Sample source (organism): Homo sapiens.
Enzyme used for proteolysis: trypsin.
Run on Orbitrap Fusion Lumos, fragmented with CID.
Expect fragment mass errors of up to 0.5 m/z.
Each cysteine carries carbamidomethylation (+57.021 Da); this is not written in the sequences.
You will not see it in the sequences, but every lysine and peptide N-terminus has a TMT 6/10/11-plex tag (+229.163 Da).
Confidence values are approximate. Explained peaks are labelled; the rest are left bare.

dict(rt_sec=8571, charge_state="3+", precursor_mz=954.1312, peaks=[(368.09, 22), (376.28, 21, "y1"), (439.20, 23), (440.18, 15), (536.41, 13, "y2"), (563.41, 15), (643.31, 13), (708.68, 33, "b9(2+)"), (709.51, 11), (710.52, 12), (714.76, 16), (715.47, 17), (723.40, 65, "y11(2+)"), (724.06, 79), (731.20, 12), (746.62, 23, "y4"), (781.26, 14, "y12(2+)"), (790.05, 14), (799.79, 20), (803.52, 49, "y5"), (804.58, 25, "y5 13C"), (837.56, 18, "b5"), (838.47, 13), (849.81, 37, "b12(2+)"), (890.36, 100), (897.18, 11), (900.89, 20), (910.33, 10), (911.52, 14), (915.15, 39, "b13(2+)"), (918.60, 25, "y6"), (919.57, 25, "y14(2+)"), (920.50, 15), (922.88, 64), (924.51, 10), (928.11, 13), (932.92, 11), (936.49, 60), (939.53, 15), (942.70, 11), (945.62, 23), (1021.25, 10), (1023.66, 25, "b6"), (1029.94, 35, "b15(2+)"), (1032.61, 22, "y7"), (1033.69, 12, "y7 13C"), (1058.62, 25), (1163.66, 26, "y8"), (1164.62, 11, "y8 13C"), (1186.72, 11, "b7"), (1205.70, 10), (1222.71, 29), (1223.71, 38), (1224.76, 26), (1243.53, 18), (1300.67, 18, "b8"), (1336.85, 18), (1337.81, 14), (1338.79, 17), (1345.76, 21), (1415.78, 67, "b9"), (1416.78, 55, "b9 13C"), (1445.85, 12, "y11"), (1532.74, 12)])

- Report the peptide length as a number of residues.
  Peptide length = 20 residues.

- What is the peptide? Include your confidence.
  LHDELWYNDPGQMNDGPLCK
Match confidence: 0.99

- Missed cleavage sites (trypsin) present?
  None were missed.